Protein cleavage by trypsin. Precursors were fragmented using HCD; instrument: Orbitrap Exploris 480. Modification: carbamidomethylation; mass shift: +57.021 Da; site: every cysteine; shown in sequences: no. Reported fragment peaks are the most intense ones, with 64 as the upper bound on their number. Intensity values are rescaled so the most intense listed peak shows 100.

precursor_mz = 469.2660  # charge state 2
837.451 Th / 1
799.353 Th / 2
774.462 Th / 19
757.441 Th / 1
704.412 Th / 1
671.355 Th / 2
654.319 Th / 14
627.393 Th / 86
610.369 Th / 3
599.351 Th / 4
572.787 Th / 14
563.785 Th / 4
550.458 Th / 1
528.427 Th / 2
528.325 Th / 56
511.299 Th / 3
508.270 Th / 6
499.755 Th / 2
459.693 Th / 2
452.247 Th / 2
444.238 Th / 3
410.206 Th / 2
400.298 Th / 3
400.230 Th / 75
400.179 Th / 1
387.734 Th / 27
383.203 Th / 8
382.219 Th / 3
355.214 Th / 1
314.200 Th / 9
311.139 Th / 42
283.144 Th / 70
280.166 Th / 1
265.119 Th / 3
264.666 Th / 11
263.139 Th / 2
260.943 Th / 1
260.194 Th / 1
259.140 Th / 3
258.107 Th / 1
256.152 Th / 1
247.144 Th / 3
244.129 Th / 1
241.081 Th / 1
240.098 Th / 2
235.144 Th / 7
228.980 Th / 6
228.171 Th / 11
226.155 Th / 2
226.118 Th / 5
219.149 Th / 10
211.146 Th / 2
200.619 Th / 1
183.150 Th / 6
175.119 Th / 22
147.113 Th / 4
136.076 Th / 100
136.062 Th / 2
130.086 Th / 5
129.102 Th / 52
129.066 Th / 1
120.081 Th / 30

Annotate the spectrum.
175.119 (y1 +R), 400.230 (y3 +PQ), 528.325 (y4 +K), 264.666 (y4++), 627.393 (y5 +V), 314.200 (y5++), 774.462 (y6 +F), 387.734 (y6++), 311.139 (b2 +YF), 410.206 (b3 +V), 382.219 (y3-H2O), 383.203 (y3-NH3), 511.299 (y4-NH3), 256.152 (y4-NH3++), 610.369 (y5-NH3), 757.441 (y6-NH3), 283.144 (a2), 219.149 (int FV-CO), 226.118 (int PQ), 226.155 (int KP), 228.171 (int VK), 247.144 (int FV), 120.081 (immonium F), 136.076 (immonium Y)

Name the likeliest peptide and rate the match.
{"YFVKPQR": "95%"}

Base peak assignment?
m/z 136.076 is identified as immonium Y, representing the immonium ion of tyrosine.

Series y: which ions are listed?
y1, y3, y4, y5 and y6.

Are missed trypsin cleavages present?
No missed cleavages.